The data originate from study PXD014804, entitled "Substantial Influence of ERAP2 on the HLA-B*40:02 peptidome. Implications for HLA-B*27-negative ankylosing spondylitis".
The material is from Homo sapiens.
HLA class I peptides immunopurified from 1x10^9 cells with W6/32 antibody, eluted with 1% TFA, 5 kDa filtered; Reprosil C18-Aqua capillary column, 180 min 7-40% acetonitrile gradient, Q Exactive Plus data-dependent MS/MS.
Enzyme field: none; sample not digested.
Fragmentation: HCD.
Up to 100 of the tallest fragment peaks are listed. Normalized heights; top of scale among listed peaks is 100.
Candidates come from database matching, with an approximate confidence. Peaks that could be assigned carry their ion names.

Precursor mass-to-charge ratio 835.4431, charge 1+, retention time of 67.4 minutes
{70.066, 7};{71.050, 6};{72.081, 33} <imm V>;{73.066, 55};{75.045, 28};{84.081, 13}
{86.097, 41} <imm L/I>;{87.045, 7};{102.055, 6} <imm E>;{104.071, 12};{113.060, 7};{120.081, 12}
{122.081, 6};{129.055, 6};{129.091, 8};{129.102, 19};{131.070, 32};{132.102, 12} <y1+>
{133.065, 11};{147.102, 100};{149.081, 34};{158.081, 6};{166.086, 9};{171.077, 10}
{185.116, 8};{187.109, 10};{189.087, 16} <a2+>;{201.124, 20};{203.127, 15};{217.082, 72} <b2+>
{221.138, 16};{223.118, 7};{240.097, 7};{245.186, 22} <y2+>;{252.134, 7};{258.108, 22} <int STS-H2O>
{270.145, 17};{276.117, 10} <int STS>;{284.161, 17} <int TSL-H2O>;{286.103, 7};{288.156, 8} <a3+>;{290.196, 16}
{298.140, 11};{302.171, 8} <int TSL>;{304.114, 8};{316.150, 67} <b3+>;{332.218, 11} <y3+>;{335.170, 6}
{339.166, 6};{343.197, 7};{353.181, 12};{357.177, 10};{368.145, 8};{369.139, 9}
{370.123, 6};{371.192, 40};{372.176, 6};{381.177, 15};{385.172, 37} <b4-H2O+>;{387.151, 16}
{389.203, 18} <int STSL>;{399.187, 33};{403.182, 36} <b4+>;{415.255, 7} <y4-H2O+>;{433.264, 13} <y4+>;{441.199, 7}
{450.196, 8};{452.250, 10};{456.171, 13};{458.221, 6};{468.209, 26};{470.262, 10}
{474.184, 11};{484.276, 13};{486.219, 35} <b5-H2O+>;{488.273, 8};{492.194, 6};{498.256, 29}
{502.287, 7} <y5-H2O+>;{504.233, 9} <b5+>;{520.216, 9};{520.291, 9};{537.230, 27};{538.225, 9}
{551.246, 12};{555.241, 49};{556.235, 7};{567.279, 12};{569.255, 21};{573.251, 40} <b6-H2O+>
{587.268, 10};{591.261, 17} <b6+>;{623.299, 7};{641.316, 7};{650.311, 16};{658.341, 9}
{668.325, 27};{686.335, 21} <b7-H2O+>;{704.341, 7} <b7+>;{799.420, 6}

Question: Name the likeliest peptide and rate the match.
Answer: SEVSTSLL
Reliability: confident

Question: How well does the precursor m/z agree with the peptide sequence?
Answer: Theory gives m/z 835.4407; the error is then +2.8 ppm.